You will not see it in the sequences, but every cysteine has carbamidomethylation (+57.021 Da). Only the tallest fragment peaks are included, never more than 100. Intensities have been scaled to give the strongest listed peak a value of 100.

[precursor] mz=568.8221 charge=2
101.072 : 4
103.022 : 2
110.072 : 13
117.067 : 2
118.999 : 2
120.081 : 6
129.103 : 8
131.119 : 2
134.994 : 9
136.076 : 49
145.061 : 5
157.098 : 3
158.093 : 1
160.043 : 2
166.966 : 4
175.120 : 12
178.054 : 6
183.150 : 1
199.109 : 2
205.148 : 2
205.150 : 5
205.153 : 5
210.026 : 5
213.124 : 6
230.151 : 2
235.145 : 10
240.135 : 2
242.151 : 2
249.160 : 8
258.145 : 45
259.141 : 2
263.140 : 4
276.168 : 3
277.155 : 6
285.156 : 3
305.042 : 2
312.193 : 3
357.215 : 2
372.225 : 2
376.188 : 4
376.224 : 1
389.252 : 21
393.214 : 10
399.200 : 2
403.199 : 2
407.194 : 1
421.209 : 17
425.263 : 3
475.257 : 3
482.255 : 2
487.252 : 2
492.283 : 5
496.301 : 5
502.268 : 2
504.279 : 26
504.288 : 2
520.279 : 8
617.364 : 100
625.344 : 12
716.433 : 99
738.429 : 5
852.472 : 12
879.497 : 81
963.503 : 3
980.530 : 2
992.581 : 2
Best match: SGLYVIDLTR, probability 99%
Molecular formula: C51H85N13O16; Theoretical neutral mass: 1135.6237 Da; Precursor mass error: +5.2 ppm; Share of listed intensity explained: 78%; Bond coverage: 8 of 9
Ions assigned:
617.364  y5
716.433  y6
879.497  y7
136.076  Y immonium
258.145  b3
504.279  y4
389.252  y3
421.209  b4
175.120  y1
235.145  int(YV-CO)
393.214  a4
520.279  b5
249.160  int(LY-CO)
277.155  int(LY)
492.283  a5
145.061  b2
263.140  int(YV)
276.168  y2
992.581  y8
403.199  b4-H2O
230.151  a3
117.067  a2
502.268  b5-H2O
259.141  y2-NH3
240.135  b3-H2O
487.252  y4-NH3
372.225  y3-NH3
158.093  y1-NH3
376.224  int(LYV)

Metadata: In terms of species, the sample is from Homo sapiens. Sample details: strain: U2OS; material: cells; method: Q Exactive HF; fraction: F2. The protein sample was treated with trypsin for digestion. The experiment used HCD for fragmentation.